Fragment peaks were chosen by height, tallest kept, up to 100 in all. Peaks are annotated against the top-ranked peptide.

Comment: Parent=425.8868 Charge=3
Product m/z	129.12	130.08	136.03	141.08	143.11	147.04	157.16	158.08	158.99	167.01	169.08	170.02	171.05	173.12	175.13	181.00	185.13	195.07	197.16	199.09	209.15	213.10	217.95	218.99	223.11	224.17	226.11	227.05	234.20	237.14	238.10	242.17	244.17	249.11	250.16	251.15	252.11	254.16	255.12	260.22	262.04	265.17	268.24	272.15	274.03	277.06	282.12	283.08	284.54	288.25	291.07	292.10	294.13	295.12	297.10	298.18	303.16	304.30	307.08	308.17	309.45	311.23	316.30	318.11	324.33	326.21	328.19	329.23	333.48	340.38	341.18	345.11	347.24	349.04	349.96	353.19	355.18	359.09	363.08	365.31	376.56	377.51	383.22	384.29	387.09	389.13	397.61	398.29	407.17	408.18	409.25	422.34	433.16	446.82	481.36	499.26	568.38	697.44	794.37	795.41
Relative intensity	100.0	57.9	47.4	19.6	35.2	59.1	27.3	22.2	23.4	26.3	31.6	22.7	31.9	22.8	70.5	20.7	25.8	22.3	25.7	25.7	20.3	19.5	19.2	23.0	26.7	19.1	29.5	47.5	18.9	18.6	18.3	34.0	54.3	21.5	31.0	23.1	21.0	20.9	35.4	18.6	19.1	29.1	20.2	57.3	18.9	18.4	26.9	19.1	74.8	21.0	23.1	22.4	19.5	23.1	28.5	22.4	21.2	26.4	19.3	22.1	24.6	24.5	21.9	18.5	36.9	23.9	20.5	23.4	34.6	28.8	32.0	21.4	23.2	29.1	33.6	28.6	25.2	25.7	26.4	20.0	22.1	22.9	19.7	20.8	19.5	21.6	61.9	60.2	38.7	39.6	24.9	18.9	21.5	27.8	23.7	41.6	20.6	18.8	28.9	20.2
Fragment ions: 147.04 (y1 +K) | 303.16 (y2 +R) | 499.26 (y4 +PV) | 398.29 (y6 2+ +ES(+79.97)) | 446.82 (y7 2+ +P) | 242.17 (b3 +AGL) | 568.38 (y5-H3PO4) | 340.38 (b8-H3PO4 2+) | 129.12 (b2 or y1-H2O) | 384.29 (b5 or y3-H2O) | 481.36 (b6 or y4-H2O)
Interpretation: AGLAAPES(+79.97)PVRK
Confidence: high, 99%
Molecular formula: C52H91N16O19P; Protein match: Microtubule-associated serine/threonine-protein kinase 4 (Mast4, Q811L6); Neutral mass: 1274.639 Da; Stretches of unproven order: A1-L3, E7-S8, P9-V10

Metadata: Sample organism: Mus musculus. What were the spectra measured on? Orbitrap Fusion Lumos. Fragments were measured at unit resolution, so match them within 0.5 m/z.